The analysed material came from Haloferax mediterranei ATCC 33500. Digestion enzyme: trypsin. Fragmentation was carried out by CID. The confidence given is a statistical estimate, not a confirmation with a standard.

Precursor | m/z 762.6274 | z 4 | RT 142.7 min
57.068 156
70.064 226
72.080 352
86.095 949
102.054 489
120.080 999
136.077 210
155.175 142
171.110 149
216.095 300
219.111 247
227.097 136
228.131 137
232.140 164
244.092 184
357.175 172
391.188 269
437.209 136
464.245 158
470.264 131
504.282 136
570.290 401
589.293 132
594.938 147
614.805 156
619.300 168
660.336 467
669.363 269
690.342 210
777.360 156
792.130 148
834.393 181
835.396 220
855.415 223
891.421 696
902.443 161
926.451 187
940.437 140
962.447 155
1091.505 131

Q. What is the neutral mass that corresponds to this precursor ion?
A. Multiplying (m/z − 1.00728) by 4 gives a neutral mass of 3046.480 Da.

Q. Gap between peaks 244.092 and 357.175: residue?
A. Gap of 113.083 observed, consistent with residue mass 113.084 for leucine or isoleucine (L/I).

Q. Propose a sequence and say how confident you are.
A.
- NELNVVADAFTAGAVELIEEAGGSADLSER (0.99)

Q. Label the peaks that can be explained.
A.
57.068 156 unassigned
70.064 226 unassigned
72.080 352 immonium V
86.095 949 immonium L/I
102.054 489 immonium E
120.080 999 immonium F
136.077 210 unassigned
155.175 142 unassigned
171.110 149 unassigned
216.095 300 a2
219.111 247 internal AF
227.097 136 unassigned
228.131 137 unassigned
232.140 164 unassigned
244.092 184 b2
357.175 172 b3
391.188 269 y3
437.209 136 y9-18^2
464.245 158 unassigned
470.264 131 unassigned
504.282 136 y4
570.290 401 b5
589.293 132 unassigned
594.938 147 unassigned
614.805 156 unassigned
619.300 168 y5
660.336 467 unassigned
669.363 269 b6
690.342 210 y6
777.360 156 y7
792.130 148 unassigned
834.393 181 y8
835.396 220 unassigned
855.415 223 b8
891.421 696 y9
902.443 161 unassigned
926.451 187 b9
940.437 140 unassigned
962.447 155 y10
1091.505 131 y11

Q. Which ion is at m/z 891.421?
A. For m/z 891.421, the assignment is y9: the last 9 residues (GGSADLSER), charge 1+.

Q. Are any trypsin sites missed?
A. None.